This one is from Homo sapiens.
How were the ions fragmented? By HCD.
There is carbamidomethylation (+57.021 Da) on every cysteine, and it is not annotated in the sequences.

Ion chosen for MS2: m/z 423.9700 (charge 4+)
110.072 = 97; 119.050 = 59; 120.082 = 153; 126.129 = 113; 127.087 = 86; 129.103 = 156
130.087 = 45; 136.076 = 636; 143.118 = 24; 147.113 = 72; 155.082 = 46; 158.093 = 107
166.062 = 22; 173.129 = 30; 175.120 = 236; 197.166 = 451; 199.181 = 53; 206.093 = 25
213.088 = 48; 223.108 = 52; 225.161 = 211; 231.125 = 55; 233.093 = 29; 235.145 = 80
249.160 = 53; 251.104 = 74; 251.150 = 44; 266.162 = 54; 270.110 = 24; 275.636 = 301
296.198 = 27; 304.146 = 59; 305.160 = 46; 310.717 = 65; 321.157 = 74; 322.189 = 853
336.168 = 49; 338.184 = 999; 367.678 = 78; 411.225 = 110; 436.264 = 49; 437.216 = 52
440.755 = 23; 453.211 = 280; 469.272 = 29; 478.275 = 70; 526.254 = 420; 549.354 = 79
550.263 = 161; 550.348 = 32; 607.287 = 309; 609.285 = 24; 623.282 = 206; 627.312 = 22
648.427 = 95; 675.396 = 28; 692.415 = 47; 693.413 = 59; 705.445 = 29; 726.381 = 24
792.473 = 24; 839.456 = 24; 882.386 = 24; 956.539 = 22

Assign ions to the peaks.
y2 at 338.184; imm(Y) at 136.076; y5 at 607.287; y4++ at 275.636; y3 at 453.211; y1 at 175.120; y4 at 550.263; y1-NH3 at 158.093; imm(H) at 110.072; b6 at 648.427; b3+++ at 127.087; b5 at 549.354; y2-NH3 at 321.157; internal YS at 251.104; b9++ at 478.275; y5++ at 304.146; b2 at 266.162; internal YS-CO at 223.108; b4 at 436.264; internal PD at 213.088; internal GP at 155.082; internal HI at 251.150; b9-H2O++ at 469.272; internal YS-H2O at 233.093; y8 at 882.386; internal GPD at 270.110; b8-H2O++ at 440.755

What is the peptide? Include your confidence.
KHIGLVYSGMGPDYR
Probability correct: 0.99
Also possible: n/a

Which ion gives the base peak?
The annotation at m/z 338.184 is y2, which stands for the last 2 residues (YR), charge 1+.

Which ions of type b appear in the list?
b2, b3, b4, b5, b6 and b9.

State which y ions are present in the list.
y1, y2, y3, y4, y5 and y8.

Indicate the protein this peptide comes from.
Proteasome subunit alpha type-2 (PSMA2, P25787), residues 70 to 84.